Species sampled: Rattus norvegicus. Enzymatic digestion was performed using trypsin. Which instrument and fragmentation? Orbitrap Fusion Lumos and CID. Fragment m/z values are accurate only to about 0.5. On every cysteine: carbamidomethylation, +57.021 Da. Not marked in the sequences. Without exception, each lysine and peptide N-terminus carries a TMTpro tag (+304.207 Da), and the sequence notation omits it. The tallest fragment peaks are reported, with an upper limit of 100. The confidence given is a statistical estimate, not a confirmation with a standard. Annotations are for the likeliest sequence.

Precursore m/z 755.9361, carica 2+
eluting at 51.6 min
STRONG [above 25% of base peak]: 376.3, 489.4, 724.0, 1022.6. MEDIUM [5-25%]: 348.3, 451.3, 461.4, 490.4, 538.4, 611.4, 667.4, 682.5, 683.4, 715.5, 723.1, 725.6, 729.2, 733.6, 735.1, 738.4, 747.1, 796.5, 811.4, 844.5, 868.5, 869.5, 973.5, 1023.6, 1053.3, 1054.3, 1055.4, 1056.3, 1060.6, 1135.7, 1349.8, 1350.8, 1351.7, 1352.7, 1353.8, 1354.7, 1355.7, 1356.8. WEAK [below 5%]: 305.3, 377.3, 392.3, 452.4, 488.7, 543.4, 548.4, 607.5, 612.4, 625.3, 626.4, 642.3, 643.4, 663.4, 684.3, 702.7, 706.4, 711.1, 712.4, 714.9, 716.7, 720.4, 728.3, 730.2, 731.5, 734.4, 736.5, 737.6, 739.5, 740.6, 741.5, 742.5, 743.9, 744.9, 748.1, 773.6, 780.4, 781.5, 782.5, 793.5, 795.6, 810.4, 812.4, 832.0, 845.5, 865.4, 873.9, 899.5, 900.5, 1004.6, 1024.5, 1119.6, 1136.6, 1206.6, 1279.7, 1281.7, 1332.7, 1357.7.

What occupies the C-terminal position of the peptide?
Lysine, i.e. K.

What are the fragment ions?
- 348.3: a1
- 376.3: b1
- 377.3: b1 isotope
- 451.3: y1
- 452.4: y1 isotope
- 461.4: a2
- 489.4: b2
- 490.4: b2 isotope
- 538.4: y2
- 667.4: y3
- 715.5: b4
- 716.7: b4 isotope
- 747.1: prec-H2O 2+
- 796.5: y4
- 844.5: b5
- 845.5: b5 isotope
- 973.5: b6
- 1004.6: y6-H2O
- 1022.6: y6
- 1023.6: y6 isotope
- 1060.6: b7
- 1135.7: y7
- 1136.6: y7 isotope

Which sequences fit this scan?
AIPEEESK
Posterior probability: 0.99

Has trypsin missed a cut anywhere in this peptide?
No, none.

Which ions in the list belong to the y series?
y1, y2, y3, y4, y6 and y7.

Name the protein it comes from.
Poly [ADP-ribose] polymerase (Parp14, F1LZ05), residues 102 to 109 (other genes whose proteins hold it: 1).